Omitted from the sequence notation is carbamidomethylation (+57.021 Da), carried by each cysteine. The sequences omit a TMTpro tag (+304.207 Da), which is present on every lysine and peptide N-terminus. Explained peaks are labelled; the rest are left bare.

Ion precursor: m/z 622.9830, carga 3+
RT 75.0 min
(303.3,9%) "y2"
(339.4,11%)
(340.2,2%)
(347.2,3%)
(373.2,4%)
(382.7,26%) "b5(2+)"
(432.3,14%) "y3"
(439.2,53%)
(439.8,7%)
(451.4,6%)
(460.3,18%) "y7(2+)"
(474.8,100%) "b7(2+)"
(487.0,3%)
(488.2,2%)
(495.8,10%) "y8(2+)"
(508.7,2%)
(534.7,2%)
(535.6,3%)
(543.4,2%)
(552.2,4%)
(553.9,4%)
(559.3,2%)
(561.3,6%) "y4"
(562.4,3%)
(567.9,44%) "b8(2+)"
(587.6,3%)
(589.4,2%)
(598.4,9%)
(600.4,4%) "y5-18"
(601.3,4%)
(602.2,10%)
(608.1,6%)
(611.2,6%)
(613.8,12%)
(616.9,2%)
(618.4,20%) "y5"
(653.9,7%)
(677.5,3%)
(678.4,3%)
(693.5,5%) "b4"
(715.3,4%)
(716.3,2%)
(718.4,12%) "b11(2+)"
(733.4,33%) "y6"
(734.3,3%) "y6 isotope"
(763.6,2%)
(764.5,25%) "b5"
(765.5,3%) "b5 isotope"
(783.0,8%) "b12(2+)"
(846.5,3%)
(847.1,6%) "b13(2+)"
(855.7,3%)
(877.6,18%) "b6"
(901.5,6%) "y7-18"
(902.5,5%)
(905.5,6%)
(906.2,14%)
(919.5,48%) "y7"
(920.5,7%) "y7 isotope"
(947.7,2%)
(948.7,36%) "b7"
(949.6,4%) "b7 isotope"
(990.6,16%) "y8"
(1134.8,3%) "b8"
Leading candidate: VGTMALAWDGEEQR - 99%
Formula: C74[13C]7H128N20[15N]2O26S; Calculated monoisotopic mass: 1865.9266 Da; Explained intensity: 68%; Cleavages seen: 10 of 13; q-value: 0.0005; Observed mass: 1865.927 Da; Order not shown by the fragments: V1-M4

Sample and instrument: The sample material stems from Streptomyces venezuelae. Mycelium from 5-day agar colonies lysed (SDS, French press, boiling), methanol/chloroform precipitated, trypsin digested, TMT16plex (12 channels) labelled, pooled, high-pH reversed-phase fractionated, analysed on Orbitrap Eclipse with RTS. Peptides were generated by digestion with trypsin. Recorded with CID fragmentation (instrument: Orbitrap Eclipse). Fragment tolerance: 0.5 m/z.